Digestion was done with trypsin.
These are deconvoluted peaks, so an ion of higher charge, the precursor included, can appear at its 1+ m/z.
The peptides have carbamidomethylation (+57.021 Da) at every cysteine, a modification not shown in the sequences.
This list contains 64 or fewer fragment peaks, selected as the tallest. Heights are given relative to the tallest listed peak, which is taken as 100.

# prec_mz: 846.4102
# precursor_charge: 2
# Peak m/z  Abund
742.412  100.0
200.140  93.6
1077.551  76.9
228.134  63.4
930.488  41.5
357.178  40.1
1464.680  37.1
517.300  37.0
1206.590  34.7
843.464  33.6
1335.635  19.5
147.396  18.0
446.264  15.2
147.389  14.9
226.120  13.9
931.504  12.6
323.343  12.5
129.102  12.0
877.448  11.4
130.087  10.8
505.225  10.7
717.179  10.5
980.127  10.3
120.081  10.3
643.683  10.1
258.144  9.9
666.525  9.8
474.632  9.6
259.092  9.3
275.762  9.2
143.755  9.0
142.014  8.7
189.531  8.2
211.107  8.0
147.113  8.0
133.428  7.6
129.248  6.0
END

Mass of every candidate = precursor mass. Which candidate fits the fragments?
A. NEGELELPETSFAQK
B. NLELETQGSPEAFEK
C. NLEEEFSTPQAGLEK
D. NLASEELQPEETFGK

C
The b and y ion matches total 1 for A, 5 for B, 12 for C and 3 for D.

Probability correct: 0.99
Ion assignments:
- imm. F, 120.081
- y1-H2O, 129.102
- y1-NH3, 130.087
- y1, 147.113
- a2, 200.140
- b2-NH3, 211.107
- int(PQ), 226.120
- b2, 228.134
- y2-H2O, 258.144
- int(EE), 259.092
- b3, 357.178
- y4, 446.264
- y5, 517.300
- y7, 742.412
- y8, 843.464
- y9, 930.488
- y10, 1077.551
- y11, 1206.590
- y12, 1335.635
- y13, 1464.680